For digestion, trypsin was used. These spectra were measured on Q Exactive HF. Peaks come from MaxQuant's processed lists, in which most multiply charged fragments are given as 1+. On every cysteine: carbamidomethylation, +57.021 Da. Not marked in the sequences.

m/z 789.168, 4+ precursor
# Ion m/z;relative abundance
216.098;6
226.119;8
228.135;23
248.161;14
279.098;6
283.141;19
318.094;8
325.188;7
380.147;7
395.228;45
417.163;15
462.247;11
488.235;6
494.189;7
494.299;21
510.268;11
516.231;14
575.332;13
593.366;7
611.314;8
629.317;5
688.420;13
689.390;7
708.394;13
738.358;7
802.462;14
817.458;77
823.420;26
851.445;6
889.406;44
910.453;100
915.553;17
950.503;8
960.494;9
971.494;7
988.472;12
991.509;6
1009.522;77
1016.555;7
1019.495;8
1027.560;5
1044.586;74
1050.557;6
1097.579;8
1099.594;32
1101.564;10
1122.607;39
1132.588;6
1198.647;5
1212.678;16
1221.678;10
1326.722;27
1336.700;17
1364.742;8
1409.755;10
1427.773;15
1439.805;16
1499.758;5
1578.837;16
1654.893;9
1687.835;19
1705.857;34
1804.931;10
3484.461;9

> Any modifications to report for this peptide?
No, there is none to report.

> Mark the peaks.
y2 (248.161) | y3 (395.228) | y4 (494.299) | y5 (593.366) | y6 (708.394) | y7 (823.420) | y8 (910.453) | y9 (1009.522) | y10 (1122.607) | y11 (1221.678) | y12 (1336.700) | y13 (1499.758) | b2 (228.135) | b3 (325.188) | b7 (802.462) | b9 (1044.586) | b12 (1326.722) | b13 (1439.805) | b15 (1654.893) | y9-H2O (991.509) | b9-NH3 (1027.560) | internal-NT (216.098) | internal-PQ (226.119) | internal-YD (279.098) | internal-PGQ (283.141) | internal-SDD (318.094) | internal-TYD (380.147) | internal-VSDD (417.163) | internal-PQVH (462.247) | internal-NTYD (494.189) | internal-PGQLN (510.268) | internal-PQVHI (575.332) | internal-PGQLNT (611.314) | internal-PQVHIL (688.420)

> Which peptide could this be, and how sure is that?
1) NLPQVHILEPGQLNTYDVLVSDDVVFTK 0.99

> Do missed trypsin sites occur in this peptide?
No missed cleavages.

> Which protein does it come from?
Large ribosomal subunit protein uL4 (rplD, A0ABY3Z4Y5), residues 169 to 196.

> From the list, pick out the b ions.
b2, b3, b7, b9, b12, b13 and b15.

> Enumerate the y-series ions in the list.
y2, y3, y4, y5, y6, y7, y8, y9, y10, y11, y12 and y13.